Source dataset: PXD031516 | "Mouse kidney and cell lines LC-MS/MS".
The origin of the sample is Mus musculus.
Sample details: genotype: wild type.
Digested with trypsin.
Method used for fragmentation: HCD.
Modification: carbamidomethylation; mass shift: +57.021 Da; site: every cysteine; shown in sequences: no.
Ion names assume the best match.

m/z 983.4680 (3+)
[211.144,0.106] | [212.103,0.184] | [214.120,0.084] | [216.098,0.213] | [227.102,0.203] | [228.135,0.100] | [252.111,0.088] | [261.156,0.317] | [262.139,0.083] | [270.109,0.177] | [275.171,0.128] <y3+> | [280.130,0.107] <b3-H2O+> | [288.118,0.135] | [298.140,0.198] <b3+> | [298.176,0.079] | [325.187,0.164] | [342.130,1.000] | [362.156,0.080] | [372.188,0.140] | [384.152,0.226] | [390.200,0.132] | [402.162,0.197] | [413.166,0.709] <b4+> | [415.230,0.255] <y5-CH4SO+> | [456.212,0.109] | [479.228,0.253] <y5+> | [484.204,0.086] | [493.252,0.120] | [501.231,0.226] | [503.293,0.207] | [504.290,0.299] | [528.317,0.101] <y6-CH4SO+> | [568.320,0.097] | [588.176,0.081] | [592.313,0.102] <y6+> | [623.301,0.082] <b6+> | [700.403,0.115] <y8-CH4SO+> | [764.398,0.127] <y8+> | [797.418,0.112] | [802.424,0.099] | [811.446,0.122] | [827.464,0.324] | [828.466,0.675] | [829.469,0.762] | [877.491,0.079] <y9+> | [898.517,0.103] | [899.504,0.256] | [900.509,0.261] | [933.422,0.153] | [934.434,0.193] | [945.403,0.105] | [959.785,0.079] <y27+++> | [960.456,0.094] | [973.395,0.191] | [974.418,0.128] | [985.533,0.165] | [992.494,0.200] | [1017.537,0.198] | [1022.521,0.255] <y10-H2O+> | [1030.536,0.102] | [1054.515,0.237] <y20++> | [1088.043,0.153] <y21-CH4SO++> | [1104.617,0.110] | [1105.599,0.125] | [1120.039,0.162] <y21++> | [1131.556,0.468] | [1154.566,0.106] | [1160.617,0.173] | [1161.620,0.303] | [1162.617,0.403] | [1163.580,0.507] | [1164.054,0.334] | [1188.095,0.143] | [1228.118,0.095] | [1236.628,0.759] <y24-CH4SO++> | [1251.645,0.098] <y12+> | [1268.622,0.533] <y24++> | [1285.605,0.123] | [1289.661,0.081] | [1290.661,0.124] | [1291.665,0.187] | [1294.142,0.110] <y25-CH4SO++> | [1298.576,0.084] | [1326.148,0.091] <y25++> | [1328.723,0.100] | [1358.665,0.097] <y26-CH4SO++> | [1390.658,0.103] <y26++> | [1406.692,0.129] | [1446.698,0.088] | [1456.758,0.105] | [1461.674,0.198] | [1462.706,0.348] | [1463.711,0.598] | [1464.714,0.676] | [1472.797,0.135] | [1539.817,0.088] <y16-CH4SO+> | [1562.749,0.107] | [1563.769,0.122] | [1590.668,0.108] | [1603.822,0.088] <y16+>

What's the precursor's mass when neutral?
2947.382 Da, calculated as (m/z − 1.00728) × 3.

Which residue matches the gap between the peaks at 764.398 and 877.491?
The peaks are 113.093 apart, matching leucine or isoleucine (L/I) with residue mass 113.084.

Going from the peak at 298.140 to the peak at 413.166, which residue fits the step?
Peak-to-peak difference 115.026; matches aspartate (D), residue mass 115.027.

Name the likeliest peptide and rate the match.
APEDPLSMSCTRPPSAPNYLTAIGM[Oxidation]GAK, 99%